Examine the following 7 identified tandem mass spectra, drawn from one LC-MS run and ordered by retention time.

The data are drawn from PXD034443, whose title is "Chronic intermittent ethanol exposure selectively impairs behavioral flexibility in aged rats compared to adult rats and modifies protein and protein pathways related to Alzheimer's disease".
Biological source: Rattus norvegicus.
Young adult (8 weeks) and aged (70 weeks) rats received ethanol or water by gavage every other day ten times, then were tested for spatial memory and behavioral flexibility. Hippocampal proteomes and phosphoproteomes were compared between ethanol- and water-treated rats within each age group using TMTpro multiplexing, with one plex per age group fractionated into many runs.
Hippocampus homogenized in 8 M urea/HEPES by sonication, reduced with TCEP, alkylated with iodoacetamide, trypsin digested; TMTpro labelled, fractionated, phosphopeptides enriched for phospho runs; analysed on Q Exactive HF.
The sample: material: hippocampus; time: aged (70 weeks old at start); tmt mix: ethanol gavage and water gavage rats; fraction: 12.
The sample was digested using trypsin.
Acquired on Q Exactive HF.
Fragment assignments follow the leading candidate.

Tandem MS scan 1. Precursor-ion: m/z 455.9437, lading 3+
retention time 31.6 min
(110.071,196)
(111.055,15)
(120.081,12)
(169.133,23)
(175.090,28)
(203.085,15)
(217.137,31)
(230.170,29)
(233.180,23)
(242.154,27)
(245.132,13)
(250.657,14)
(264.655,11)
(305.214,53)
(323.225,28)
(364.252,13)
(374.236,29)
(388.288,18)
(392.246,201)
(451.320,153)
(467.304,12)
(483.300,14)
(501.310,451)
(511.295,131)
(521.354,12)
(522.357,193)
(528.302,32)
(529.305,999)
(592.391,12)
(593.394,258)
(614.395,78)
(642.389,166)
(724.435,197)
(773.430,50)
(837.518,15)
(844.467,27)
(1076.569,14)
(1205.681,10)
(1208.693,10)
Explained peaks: 451.320 (y1); 522.357 (y2); 593.394 (y3); 724.435 (y4); 837.518 (y5); 392.246 (b1); 529.305 (b2); 642.389 (b3); 773.430 (b4); 844.467 (b5); 511.295 (b2-H2O); 364.252 (a1); 501.310 (a2); 614.395 (a3); 175.090 (internal MA-CO); 203.085 (internal MA); 217.137 (internal IM-CO); 245.132 (internal IM); 110.071 (immonium H); 305.214 (cleaved tag)
Best candidate: (+304.21)-SHIMAAK(+304.21)
Confidence: near certain
Elemental formula: C48[13C]14H106N12[15N]4O15S

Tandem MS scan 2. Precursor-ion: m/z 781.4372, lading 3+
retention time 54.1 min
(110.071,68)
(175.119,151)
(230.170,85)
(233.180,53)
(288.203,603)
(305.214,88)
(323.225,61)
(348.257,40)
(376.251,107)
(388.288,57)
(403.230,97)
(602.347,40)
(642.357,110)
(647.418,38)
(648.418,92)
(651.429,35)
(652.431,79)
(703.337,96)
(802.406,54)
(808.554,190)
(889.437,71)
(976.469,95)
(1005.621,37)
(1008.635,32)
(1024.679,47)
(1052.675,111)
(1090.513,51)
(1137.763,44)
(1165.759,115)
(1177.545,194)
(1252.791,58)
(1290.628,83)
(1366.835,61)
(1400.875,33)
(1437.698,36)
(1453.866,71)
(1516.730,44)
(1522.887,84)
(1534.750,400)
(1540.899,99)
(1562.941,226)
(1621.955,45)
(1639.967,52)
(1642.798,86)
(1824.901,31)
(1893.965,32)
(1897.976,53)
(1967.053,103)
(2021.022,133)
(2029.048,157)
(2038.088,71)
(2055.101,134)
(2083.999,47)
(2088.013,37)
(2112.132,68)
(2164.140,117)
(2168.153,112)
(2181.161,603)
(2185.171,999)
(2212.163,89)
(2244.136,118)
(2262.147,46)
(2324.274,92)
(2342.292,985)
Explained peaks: 175.119 (y1); 288.203 (y2); 403.230 (y3); 703.337 (y6); 802.406 (y7); 889.437 (y8); 976.469 (y9); 1090.513 (y10); 1177.545 (y11); 1290.628 (y12); 1437.698 (y13); 1534.750 (y14); 1967.053 (y15); 376.251 (b1); 808.554 (b2); 1052.675 (b4); 1165.759 (b5); 1252.791 (b6); 1366.835 (b7); 1453.866 (b8); 1540.899 (b9); 1639.967 (b10); 2055.101 (b14); 1516.730 (y14-H2O); 1522.887 (b9-H2O); 1621.955 (b10-H2O); 2038.088 (b14-NH3); 348.257 (a1); 1024.679 (a4); 1137.763 (a5); 2342.292 (prec); 305.214 (cleaved tag)
Best candidate: (+304.21)-AK(+304.21)PFLSNSSVGQDDIR
Confidence: near certain
Elemental formula: C90[13C]14H170N24[15N]4O32

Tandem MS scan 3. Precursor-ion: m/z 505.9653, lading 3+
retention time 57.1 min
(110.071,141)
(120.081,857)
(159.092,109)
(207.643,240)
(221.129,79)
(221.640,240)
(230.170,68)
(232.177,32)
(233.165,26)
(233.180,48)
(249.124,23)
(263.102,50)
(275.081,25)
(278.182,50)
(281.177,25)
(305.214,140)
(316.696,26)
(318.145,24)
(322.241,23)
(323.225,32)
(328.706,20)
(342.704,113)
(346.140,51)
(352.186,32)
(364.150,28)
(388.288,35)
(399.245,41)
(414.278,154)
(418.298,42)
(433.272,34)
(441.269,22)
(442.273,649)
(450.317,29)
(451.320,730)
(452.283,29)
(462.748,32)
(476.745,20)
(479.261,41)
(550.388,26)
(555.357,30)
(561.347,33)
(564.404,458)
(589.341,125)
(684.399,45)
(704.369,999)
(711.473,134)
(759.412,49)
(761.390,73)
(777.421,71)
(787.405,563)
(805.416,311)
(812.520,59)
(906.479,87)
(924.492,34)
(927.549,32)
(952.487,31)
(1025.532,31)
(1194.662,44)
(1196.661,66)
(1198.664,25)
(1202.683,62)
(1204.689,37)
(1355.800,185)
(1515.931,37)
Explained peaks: 451.320 (y1); 564.404 (y2); 711.473 (y3); 812.520 (y4); 927.549 (y5); 442.273 (b1); 221.640 (b1++); 589.341 (b2); 704.369 (b3); 805.416 (b4); 952.487 (b5); 476.745 (b5++); 787.405 (b4-H2O); 414.278 (a1); 561.347 (a2); 777.421 (a4); 924.492 (a5); 221.129 (internal TF-CO); 249.124 (internal TF); 263.102 (internal FD); 346.140 (internal FDT-H2O); 364.150 (internal FDT); 110.071 (immonium H); 120.081 (immonium F); 305.214 (cleaved tag)
Best candidate: (+304.21)-HFDTFLK(+304.21)
Confidence: near certain
Elemental formula: C60[13C]14H112N12[15N]4O17

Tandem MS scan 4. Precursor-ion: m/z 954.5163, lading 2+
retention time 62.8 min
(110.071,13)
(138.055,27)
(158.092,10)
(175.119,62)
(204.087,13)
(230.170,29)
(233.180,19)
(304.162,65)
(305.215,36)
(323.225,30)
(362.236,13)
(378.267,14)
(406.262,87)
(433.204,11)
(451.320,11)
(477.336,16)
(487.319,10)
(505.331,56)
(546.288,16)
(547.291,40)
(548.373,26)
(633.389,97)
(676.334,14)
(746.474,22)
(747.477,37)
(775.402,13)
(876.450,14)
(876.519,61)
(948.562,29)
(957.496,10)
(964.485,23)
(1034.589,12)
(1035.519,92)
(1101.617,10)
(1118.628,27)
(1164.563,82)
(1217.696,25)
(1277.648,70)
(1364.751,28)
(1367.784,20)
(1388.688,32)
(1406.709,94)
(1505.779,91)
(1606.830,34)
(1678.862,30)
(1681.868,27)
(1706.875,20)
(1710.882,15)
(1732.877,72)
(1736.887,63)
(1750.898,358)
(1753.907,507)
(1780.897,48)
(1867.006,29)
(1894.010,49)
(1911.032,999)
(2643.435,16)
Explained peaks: 175.119 (y1); 304.162 (y2); 433.204 (y3); 546.288 (y4); 406.262 (b1); 505.331 (b2); 633.389 (b3); 746.474 (b4); 158.092 (y1-NH3); 487.319 (b2-H2O); 378.267 (a1); 477.336 (a2); 305.215 (cleaved tag)
Best candidate: (+304.21)-TVQIEASTVEIEER
Confidence: very likely
Elemental formula: C75[13C]7H139N19[15N]2O30

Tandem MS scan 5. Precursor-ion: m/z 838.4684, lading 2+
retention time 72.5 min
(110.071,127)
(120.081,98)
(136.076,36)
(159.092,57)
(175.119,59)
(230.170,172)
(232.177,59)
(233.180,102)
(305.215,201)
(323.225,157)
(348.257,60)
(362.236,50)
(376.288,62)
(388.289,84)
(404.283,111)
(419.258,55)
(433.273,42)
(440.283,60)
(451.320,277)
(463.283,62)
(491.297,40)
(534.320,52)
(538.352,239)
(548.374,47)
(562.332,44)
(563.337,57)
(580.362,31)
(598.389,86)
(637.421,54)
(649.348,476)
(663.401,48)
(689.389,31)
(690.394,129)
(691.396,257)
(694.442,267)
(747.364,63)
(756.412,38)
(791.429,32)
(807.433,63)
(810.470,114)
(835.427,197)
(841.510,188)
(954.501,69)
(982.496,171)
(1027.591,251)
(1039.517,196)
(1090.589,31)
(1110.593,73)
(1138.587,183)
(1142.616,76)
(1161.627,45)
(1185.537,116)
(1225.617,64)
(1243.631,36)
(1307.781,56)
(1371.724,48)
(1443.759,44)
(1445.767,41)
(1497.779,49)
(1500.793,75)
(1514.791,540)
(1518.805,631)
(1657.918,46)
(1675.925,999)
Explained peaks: 451.320 (y1); 538.352 (y2); 637.421 (y3); 694.442 (y4); 841.510 (y5); 1027.591 (y6); 1142.616 (y7); 362.236 (b1); 463.283 (b2); 534.320 (b3); 649.348 (b4); 835.427 (b5); 982.496 (b6); 1039.517 (b7); 1138.587 (b8); 1225.617 (b9); 807.433 (a5); 954.501 (a6); 1110.593 (a8); 1675.925 (prec); 120.081 (immonium F); 159.092 (immonium W); 305.215 (cleaved tag)
Best candidate: (+304.21)-GTADWFGVSK(+304.21)
Confidence: near certain
Elemental formula: C65[13C]14H120N14[15N]4O21

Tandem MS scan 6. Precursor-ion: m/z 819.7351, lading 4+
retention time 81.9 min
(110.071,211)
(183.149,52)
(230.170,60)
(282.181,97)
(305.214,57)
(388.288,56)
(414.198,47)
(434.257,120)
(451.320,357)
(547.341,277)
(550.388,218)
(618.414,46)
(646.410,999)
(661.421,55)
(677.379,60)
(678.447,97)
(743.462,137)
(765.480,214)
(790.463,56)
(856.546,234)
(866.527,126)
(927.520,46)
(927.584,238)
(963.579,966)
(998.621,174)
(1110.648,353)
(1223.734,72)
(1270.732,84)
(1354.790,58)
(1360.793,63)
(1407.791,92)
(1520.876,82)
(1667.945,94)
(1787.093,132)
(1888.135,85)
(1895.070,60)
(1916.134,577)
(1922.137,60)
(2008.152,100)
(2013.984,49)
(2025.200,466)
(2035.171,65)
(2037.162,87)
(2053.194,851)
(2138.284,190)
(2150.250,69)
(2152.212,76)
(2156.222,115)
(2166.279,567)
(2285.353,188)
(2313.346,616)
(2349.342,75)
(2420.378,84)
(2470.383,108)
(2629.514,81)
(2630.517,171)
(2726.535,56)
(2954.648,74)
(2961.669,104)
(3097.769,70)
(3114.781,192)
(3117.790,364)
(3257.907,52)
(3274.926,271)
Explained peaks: 451.320 (y1); 550.388 (y2); 678.447 (y3); 765.480 (y4); 866.527 (y5); 963.579 (y6); 1110.648 (y7); 1223.734 (y8); 1360.793 (y9); 1922.137 (y11); 2037.162 (y12); 2150.250 (y13); 2349.342 (y15); 2420.378 (y16); 2630.517 (y18); 434.257 (b1); 547.341 (b2); 646.410 (b3); 743.462 (b4); 856.546 (b5); 927.584 (b6); 998.621 (b7); 1354.790 (b10); 1787.093 (b11); 1916.134 (b12); 2053.194 (b13); 2166.279 (b14); 2313.346 (b15); 2726.535 (b19); 661.421 (y3-NH3); 2035.171 (b13-H2O); 618.414 (a3); 1888.135 (a12); 2025.200 (a13); 2138.284 (a14); 2285.353 (a15); 282.181 (internal PIA); 414.198 (internal PTSQ); 677.379 (internal DK(+304.21)E); 790.463 (internal LDK(+304.21)E); 110.071 (immonium H); 305.214 (cleaved tag)
Best candidate: (+304.21)-ELVPIAAQLDK(+304.21)EHLFPTSQVK(+304.21)
Confidence: near certain
Elemental formula: C132[13C]21H250N30[15N]6O41

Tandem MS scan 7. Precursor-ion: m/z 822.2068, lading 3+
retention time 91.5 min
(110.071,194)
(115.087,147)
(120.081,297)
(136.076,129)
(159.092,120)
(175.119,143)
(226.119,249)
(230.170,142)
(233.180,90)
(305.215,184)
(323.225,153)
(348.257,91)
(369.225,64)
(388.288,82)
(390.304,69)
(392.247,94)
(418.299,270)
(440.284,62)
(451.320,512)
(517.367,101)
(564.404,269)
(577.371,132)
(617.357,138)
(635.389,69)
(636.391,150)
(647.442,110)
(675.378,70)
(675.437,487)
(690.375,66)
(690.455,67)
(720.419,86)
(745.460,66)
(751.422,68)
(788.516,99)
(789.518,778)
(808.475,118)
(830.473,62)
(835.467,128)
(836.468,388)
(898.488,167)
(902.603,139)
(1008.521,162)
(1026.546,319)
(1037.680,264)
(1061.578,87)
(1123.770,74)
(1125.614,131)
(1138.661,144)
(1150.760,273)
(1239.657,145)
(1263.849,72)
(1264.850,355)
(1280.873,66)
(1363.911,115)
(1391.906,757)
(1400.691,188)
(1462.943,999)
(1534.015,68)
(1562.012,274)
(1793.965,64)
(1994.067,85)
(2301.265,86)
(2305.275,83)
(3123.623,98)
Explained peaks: 451.320 (y1); 564.404 (y2); 789.518 (y4); 902.603 (y5); 1264.850 (b6); 675.437 (y3-NH3); 305.215 (cleaved tag)
Best candidate: (+304.21)-K(+304.21)SLTLLQAVLPQIK(+304.21)
Confidence: very likely
Elemental formula: C96[13C]21H205N21[15N]6O28